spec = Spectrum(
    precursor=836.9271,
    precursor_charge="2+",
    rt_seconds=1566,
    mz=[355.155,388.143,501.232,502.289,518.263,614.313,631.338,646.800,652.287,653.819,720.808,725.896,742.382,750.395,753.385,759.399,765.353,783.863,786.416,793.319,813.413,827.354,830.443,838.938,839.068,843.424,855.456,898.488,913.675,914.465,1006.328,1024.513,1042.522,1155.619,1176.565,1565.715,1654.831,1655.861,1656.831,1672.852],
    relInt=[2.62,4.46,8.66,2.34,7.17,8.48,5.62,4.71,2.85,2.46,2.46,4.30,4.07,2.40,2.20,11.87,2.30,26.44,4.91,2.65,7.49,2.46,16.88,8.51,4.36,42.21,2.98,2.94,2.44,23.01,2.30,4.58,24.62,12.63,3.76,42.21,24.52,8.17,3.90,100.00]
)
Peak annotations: 843.424 is y8 | 914.465 is y9 +A | 1042.522 is y10 +Q | 1155.619 is y11 +L | 518.263 is b4 | 631.338 is b5 +L | 759.399 is b6 +Q | 830.443 is b7 +A | 1024.513 is y10-H2O | 388.143 is b3-NH3 | 501.232 is b4-NH3 | 614.313 is b5-NH3 | 742.382 is b6-NH3 | 813.413 is b7-NH3 | 1672.852 is precursor
Proposed peptide: QEFLLQAPGNTQQAK, fairly confident
Precursor error: -11.0 ppm; Intensity explained: 62%; Cleavages seen: 4 of 14; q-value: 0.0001; Stretches of unproven order: Q1-L4, P8-K15

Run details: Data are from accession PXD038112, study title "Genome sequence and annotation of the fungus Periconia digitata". The sample was taken from Periconia digitata. The sample: strain: Y3 (CNCM I-4278); material: mycelium. Peptides were produced with trypsin as the protease. MS instrument: timsTOF Pro.